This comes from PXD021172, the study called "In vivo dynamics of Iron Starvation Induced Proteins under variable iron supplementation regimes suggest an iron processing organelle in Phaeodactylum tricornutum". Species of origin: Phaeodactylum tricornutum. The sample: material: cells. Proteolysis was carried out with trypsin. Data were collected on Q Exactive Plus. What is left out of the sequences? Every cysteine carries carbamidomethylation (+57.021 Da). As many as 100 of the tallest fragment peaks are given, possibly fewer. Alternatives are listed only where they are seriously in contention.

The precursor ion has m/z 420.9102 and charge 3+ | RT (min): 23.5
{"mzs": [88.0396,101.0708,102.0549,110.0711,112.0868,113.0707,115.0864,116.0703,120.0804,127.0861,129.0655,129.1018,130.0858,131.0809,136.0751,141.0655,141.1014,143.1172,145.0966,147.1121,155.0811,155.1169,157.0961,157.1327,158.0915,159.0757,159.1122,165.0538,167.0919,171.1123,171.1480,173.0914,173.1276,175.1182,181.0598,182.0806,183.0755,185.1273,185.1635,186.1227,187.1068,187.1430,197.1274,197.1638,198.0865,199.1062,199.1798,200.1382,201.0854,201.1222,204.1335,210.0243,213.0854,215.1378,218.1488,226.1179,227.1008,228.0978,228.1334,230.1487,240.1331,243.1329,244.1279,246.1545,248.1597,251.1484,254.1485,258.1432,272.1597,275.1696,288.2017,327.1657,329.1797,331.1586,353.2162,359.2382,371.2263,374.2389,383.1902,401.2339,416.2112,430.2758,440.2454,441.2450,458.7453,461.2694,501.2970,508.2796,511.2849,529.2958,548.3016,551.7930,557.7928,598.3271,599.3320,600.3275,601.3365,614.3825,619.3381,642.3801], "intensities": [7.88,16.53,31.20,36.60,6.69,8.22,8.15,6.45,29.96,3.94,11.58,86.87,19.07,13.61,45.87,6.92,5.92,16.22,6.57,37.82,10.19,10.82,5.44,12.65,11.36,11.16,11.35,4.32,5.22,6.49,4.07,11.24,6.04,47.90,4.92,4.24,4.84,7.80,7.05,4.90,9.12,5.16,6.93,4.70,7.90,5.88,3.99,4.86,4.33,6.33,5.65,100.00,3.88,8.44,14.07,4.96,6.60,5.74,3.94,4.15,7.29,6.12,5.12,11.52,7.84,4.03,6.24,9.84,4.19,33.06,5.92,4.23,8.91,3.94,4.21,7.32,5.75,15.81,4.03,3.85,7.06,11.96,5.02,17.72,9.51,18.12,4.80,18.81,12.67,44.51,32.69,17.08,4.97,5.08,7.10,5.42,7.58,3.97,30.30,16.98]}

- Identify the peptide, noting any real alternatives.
  1) KEISALASSVGAK	99%

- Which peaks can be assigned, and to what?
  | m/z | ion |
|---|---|
| 129.1018 | y1-H2O |
| 529.2958 | b5 |
| 147.1121 | y1 |
| 275.1696 | y3 |
| 548.3016 | y6 |
| 102.0549 | immonium E |
| 619.3381 | y7 |
| 130.0858 | y1-NH3 |
| 461.2694 | y5 |
| 642.3801 | b6 |
| 374.2389 | y4 |
| 218.1488 | y2 |
| 511.2849 | b5-H2O |
| 258.1432 | b2 |
| 240.1331 | b2-H2O |
| 201.1222 | y2-NH3 |
| 254.1485 | int(ISA-H2O) |
| 371.2263 | b3 |
| 244.1279 | int(SVG) |
| 440.2454 | b4-H2O |
| 226.1179 | int(SVG-H2O) |
| 200.1382 | y2-H2O |
| 501.2970 | a5 |
| 353.2162 | b3-H2O |
| 272.1597 | int(ISA) |
| 230.1487 | a2 |
| 614.3825 | a6 |
| 228.1334 | int(VGA) |
| 331.1586 | int(SSVG) |

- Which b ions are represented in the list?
  b2, b3, b5 and b6.